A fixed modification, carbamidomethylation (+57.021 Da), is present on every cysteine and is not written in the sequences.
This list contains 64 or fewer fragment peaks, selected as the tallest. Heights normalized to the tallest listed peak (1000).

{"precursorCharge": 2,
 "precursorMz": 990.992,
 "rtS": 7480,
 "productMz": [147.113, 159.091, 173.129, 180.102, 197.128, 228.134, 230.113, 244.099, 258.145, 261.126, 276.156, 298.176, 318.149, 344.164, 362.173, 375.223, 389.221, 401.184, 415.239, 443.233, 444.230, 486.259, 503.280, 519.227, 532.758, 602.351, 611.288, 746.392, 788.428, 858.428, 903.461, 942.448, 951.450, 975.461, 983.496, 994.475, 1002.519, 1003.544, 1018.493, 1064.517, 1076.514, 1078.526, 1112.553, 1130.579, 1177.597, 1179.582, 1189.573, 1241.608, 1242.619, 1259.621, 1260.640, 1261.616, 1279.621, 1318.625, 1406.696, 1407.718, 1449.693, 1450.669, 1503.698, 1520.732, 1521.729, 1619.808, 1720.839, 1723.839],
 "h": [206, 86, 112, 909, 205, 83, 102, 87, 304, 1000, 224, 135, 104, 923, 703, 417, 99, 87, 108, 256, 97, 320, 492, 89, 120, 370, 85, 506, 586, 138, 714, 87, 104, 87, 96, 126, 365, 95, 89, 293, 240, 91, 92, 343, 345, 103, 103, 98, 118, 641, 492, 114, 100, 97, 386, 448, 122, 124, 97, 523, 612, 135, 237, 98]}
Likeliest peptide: LM[Oxidation]TVNFEQVDWVQVEK 99%
Molecular formula: C89H137N21O28S
Share of listed intensity explained: 65%
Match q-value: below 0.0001
Protein match: DUF4340 domain-containing protein (B9G79_13480, A0A1Z3NAN2)
Location: 40-55
Species: Bdellovibrio bacteriovorus
Order not shown by the fragments: L1-M2
Peaks accounted for: 147.113 y1 | 276.156 y2 | 375.223 y3 | 503.280 y4 | 602.351 y5 | 788.428 y6 | 903.461 y7 | 1002.519 y8 | 1130.579 y9 | 1259.621 y10 | 1406.696 y11 | 1520.732 y12 | 1619.808 y13 | 1720.839 y14 | 261.126 b2 | 362.173 b3 | 1078.526 b9 | 258.145 y2-H2O | 486.259 y4-NH3 | 1112.553 y9-H2O | 1241.608 y10-H2O | 1242.619 y10-NH3 | 1503.698 y12-NH3 | 197.128 b2-CH4SO | 298.176 b3-CH4SO | 344.164 b3-H2O | 443.233 b4-H2O | 228.134 internal QV | 401.184 internal VDW | 159.091 immonium W | 1521.729 y12 M+1

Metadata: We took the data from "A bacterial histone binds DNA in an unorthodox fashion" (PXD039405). Sample details: organism: Bdellovibrio bacteriovorus; material: cells; extract: whole cell extract; method: Q Exactive, HCD, 120 min gradient. Enzyme used for proteolysis: trypsin. The peptide ions were fragmented by HCD.